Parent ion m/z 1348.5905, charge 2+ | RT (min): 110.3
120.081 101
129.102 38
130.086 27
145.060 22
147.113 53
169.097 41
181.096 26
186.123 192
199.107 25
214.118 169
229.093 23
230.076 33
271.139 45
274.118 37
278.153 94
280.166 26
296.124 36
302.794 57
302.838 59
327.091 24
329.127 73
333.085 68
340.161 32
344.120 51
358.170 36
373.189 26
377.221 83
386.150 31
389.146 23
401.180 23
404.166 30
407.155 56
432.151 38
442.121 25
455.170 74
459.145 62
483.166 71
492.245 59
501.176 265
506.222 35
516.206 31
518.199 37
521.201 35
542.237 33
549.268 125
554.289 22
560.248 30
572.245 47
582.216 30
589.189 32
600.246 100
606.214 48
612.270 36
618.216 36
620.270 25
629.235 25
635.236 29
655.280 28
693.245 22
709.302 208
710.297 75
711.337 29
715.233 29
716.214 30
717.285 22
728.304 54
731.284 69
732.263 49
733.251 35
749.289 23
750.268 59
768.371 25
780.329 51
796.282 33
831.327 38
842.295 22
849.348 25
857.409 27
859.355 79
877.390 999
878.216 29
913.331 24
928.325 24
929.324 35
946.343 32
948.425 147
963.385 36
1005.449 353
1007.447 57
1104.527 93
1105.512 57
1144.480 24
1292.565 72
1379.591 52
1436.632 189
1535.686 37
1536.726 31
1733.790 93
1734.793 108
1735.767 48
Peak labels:
147.113 y1
278.153 y2
377.221 y3
492.245 y4
549.268 y5
709.302 y6
780.329 y7
877.390 y8
948.425 y9
1005.449 y10
1104.527 y11
1292.565 y13
1379.591 y14
1436.632 y15
1535.686 y16
1733.790 y18
214.118 b2
271.139 b3
358.170 b4
620.270 b6
963.385 b9
129.102 y1-H2O
130.086 y1-NH3
710.297 y15-NH3^2
340.161 b4-H2O
717.285 b7-NH3
831.327 b8-NH3
946.343 b9-NH3
186.123 a2
145.060 GS internal
169.097 AP internal
181.096 PT-H2O internal
199.107 PT internal
229.093 NN internal
230.076 DN internal
329.127 PAC(cam) internal
333.085 C(cam)GD internal
344.120 DNN internal
386.150 PAC(cam)G internal
407.155 GSFD internal
432.151 C(cam)GDV internal
459.145 DNND internal
501.176 PAC(cam)GD internal
600.246 PAC(cam)GDV internal
120.081 Imm-F
1734.793 y18 M+1
Possible identities:
* NVGSFDNNDPTVGSGMVGAPAC(cam)GDVMK, very high
Mods: carbamidomethylation on C22 | Molecular formula: C110H174N32O41S3 | Error: -0.4 ppm | Intensity explained: 70% | Bonds covered: 20 of 26 | Neutral mass: 2695.166 Da | Order taken from the database: N1-V2, F5-D6, N7-D9, P10-T11, G15-M16

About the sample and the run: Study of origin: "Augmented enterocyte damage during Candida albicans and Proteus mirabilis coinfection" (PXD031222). Organisms in this study: Candida albicans and Proteus mirabilis HI4320. Sample details: strain: HI4320; medium: KBM cell culture medium; treatment: none (unconditioned medium); time: 5 h. Protein cleavage by trypsin. The mass spectrometer was Q Exactive HF.